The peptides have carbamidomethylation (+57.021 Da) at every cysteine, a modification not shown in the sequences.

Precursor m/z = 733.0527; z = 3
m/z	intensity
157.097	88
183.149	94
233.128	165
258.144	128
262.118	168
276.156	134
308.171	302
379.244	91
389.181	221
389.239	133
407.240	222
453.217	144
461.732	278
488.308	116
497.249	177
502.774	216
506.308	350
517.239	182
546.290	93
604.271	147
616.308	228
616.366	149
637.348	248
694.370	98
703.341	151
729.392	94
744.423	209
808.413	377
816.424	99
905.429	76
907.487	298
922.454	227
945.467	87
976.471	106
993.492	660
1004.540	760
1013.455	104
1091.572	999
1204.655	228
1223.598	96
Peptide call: LGHVVMGNNAISPYQQVIEK (prob. 0.99)
Calculated mass: 2196.1361 Da
Explained intensity: 86%
From protein: Eukaryotic translation initiation factor 3 subunit E (EIF3E, A0A8P4JV12)
Taxon: Dicentrarchus labrax
Observed mass: 2196.136 Da
Peaks accounted for: 276.156 y2, 389.239 y3, 488.308 y4, 616.366 y5, 744.423 y6, 907.487 y7, 1004.540 y8, 502.774 y8(2+), 1091.572 y9, 546.290 y9(2+), 1204.655 y10, 308.171 b3, 407.240 b4, 506.308 b5, 637.348 b6, 694.370 b7, 808.413 b8, 922.454 b9, 461.732 b9(2+), 993.492 b10, 497.249 b10(2+), 258.144 y2-H2O, 905.429 b9-NH3, 453.217 b9-NH3(2+), 976.471 b10-NH3, 379.244 a4, 389.181 internal PYQ, 517.239 internal PYQQ, 616.308 internal PYQQV, 729.392 internal PYQQVI

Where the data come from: Sample organism: Dicentrarchus labrax. The proteins had been digested by trypsin. The mass spectrometer was Q Exactive.